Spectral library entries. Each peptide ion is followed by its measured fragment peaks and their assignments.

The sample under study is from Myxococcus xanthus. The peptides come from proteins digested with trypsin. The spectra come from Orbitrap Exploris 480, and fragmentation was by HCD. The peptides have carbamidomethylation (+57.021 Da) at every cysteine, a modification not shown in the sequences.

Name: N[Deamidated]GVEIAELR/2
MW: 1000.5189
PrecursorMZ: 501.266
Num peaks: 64
254.113 3 b3-H2O
255.148 4
271.177 5 y2-NH3
272.124 16 b3
272.174 11
274.188 1
283.143 3
286.141 2 int(GVE)
288.203 28 y2
288.243 1
296.160 2 int(EIA-H2O)
300.122 2
300.169 3
314.171 3 int(EIA)
338.134 1
340.188 2
343.184 2
345.225 2
355.161 6
369.186 2
373.171 7 a4
383.154 4 b4-H2O
401.166 16 b4
417.245 13 y3
423.710 4
434.202 1
445.251 3
462.232 4
463.992 2
469.230 1
471.256 2 y4-NH3
472.327 1
483.251 2
486.257 3 a5
487.798 13
488.283 59 y4
492.246 2
492.731 1
493.243 3
514.253 2 b5
556.783 2
558.331 2
559.341 2
563.240 2
575.315 8
585.633 1
601.366 69 y5
606.411 1
636.281 2
670.386 2
686.335 3
703.371 15
712.397 14 y6-H2O
716.397 4
727.377 2
730.409 100 y6
773.450 1
816.456 7
829.475 6 y7
886.498 6 y8
887.490 2
983.454 3
984.458 4
985.458 4
Reliability: confident, 99%